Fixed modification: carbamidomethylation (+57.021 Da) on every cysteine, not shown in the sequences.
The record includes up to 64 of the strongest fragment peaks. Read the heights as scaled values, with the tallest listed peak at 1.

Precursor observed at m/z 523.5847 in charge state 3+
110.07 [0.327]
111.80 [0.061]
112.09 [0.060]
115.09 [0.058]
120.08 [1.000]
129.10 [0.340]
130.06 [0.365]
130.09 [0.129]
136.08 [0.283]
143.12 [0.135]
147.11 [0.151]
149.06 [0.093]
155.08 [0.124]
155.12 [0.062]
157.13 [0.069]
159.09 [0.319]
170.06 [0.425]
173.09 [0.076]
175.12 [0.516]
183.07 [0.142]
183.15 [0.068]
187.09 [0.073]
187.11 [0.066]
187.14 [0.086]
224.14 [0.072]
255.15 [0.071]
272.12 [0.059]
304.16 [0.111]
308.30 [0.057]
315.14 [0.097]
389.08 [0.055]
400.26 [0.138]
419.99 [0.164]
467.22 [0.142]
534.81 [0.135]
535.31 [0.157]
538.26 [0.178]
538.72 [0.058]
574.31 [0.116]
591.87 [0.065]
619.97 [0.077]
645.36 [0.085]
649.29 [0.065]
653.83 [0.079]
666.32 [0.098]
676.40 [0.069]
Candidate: EAWQLFQQAYER, 90%
Modified residues: none
Chemical formula: C72H101N19O21
Calculated mass: 1567.7419 Da
Source protein: Tetratricopeptide repeat protein (NITMOv2_0946, A0A0K2G8W4)
Location: 19-30
Neutral mass: 1567.732 Da
Assigned peaks:
y1 175.12
y2 304.16
y3 467.22
y4 538.26
y5 666.32
y5-NH3 649.29
b2-H2O 183.07
a2 173.09
int WQ 315.14
imm(R-NH3) 112.09
imm(F) 120.08
imm(Y) 136.08
imm(W) 159.09

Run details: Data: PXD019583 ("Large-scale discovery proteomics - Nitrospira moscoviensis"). The sample under study is from Nitrospira moscoviensis. Experimental condition: run type: fraction series; strain: M-1; genome: NZ_CP011801.1; material: cells; medium: NOB mineral salts medium with nitrite; setting: membrane bioreactor, steady state; extract: soluble protein fraction, high pH reversed-phase fractionated; fraction: high pH fraction 6. The digesting enzyme was trypsin. These spectra were measured on Q Exactive.